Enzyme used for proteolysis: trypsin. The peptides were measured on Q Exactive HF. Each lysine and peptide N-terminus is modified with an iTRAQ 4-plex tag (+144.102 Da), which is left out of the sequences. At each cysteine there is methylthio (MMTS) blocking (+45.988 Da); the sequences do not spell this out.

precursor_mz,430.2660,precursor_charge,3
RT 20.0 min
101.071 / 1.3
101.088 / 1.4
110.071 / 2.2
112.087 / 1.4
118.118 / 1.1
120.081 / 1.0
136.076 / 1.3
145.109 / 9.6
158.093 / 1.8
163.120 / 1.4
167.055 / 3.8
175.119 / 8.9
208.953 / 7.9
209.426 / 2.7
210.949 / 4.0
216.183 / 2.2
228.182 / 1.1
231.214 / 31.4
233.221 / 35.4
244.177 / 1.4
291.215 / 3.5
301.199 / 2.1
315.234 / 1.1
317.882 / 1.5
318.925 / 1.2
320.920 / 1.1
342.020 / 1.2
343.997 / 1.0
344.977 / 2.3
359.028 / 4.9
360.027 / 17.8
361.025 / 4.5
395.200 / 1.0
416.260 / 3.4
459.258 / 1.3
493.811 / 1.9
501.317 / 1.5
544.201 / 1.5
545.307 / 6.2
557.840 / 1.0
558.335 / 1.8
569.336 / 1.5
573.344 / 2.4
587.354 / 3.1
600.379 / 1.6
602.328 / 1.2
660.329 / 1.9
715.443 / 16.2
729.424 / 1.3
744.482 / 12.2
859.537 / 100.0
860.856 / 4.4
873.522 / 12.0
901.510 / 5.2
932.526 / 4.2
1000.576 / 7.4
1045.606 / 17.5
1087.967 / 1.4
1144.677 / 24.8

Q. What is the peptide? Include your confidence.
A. {"VLKDELQR": 0.99}

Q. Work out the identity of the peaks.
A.
  101.071 immonium Q
  112.087 immonium R-NH3
  145.109 whole tag
  158.093 y1-NH3
  175.119 y1
  216.183 a1
  244.177 b1
  315.234 b3++
  416.260 y3
  493.811 b6++
  545.307 y4
  557.840 b7++
  660.329 y5
  744.482 b4
  873.522 b5
  932.526 y6
  1045.606 y7

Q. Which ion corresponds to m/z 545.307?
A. The peak at m/z 545.307 is y4: the last 4 residues (ELQR), charge 1+.

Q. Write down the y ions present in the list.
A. y1, y3, y4, y5, y6 and y7.

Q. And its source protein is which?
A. AAA+ ATPase domain-containing protein (TRITD_3Av1G241350, A0A9R0VST2, Triticum turgidum), residues 19 to 26 (shared; other genes: 5).

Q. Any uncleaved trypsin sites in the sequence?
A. Yes, 1; the enzyme did not cut after K3.